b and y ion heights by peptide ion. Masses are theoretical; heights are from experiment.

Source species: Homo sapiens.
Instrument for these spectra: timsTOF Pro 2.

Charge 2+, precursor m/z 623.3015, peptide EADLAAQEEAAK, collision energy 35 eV
289.187 211 y(3)
316.114 377 b(3)
418.230 162 y(4)
429.198 187 b(4)
500.235 315 b(5)
547.272 287 y(5)
571.272 162 b(6)
675.331 232 y(6)
699.331 287 b(7)
746.368 560 y(7)
817.405 999 y(8)
828.373 166 b(8)
930.489 263 y(9)
1045.516 31 y(10)
1116.553 166 y(11)

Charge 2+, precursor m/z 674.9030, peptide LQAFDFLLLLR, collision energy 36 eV
288.203 770 y(2)
401.287 325 y(3)
514.371 746 y(4)
627.455 855 y(5)
774.524 554 y(6)
835.435 939 b(7)
889.551 385 y(7)
1036.619 578 y(8)
1107.656 999 y(9)

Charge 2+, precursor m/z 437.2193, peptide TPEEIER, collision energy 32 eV
304.162 486 y(2)
328.150 554 b(3)
417.246 650 y(3)
546.288 999 y(4)
675.331 732 y(5)
772.384 753 y(6)

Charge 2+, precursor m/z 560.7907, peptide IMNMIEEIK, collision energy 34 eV
245.132 999 b(2)
359.175 215 b(3)
389.239 580 y(3)
518.282 354 y(4)
631.366 537 y(5)
861.384 290 b(7)
876.450 687 y(7)
1007.490 601 y(8)

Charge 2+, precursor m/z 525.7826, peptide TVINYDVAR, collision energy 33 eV
345.224 357 y(3)
460.251 315 y(4)
623.315 399 y(5)
737.358 166 y(6)
850.442 999 y(7)
949.510 250 y(8)

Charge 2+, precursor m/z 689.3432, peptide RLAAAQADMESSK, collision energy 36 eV
321.177 999 y(3)
341.230 551 b(3)
412.267 666 b(4)
483.304 653 b(5)
581.260 602 y(5)
611.362 230 b(6)
682.399 512 b(7)
767.324 435 y(7)
797.426 819 b(8)
928.467 858 b(9)
1057.510 743 b(10)
1108.494 141 y(11)
1231.574 256 b(12)

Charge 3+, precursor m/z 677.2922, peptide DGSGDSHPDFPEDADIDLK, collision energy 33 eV
260.088 999 b(3)
260.197 781 y(2)
375.224 708 y(3)
508.251 844 y(9)(2+)
603.335 536 y(5)
674.372 91 y(6)
687.825 636 y(12)(2+)
753.280 381 b(8)
789.399 509 y(7)
799.870 454 y(14)(2+)
885.894 699 y(16)(2+)
918.441 844 y(8)
929.411 500 y(17)(2+)
1015.375 300 b(10)
1015.494 445 y(9)
1374.642 82 y(12)

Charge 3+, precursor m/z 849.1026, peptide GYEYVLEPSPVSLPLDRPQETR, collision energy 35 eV
350.135 472 b(3)
513.198 369 b(4)
612.266 472 b(5)
705.889 381 y(12)(2+)
725.350 309 b(6)
786.422 242 y(6)
846.457 805 y(15)(2+)
854.393 375 b(7)
910.979 660 y(16)(2+)
958.494 279 b(17)(2+)
967.521 999 y(17)(2+)
1017.055 339 y(18)(2+)
1098.587 297 y(19)(2+)
1135.571 478 b(20)(2+)
1163.108 194 y(20)(2+)

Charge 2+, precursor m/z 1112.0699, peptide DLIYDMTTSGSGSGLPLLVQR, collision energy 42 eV
402.246 654 y(3)
505.266 666 b(4)
515.330 999 y(4)
620.293 691 b(5)
725.467 913 y(6)
852.381 666 b(7)
895.572 679 y(8)
953.428 493 b(8)
1039.626 123 y(10)
1126.658 506 y(11)
1183.679 395 y(12)
1184.514 567 b(11)
1270.711 456 y(13)
1328.568 481 b(13)
1472.807 752 y(15)
1498.673 419 b(15)

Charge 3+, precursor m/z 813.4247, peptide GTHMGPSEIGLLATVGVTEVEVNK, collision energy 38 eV
360.224 468 y(3)
540.761 909 b(11)(2+)
588.335 432 y(5)
717.378 684 y(6)
732.879 675 b(15)(2+)
797.325 468 b(8)
810.924 999 b(17)(2+)
818.425 225 y(7)
910.409 207 b(9)
917.494 459 y(8)
967.430 387 b(10)
974.515 207 y(9)
975.504 234 b(20)(2+)
1080.514 369 b(11)
1174.631 468 y(11)
1193.598 450 b(12)

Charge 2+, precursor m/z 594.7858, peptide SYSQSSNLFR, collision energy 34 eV
251.103 999 b(2)
435.271 999 y(3)
549.314 944 y(4)
636.346 671 y(5)
723.378 985 y(6)
851.437 807 y(7)
938.469 588 y(8)

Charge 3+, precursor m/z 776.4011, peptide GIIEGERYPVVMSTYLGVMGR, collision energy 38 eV
378.206 272 b(7)(2+)
413.239 525 b(4)
459.738 584 b(8)(2+)
462.249 474 y(4)
508.264 584 b(9)(2+)
519.271 772 y(5)
607.332 253 b(11)(2+)
632.355 779 y(6)
795.418 324 y(7)
896.466 143 y(8)
918.468 175 b(8)
933.477 260 b(17)(2+)
983.498 999 y(9)
1022.503 260 y(18)(2+)
1079.045 253 y(19)(2+)
1114.538 454 y(10)
1114.589 642 b(10)
1213.607 182 y(11)
1213.658 298 b(11)
1344.698 383 b(12)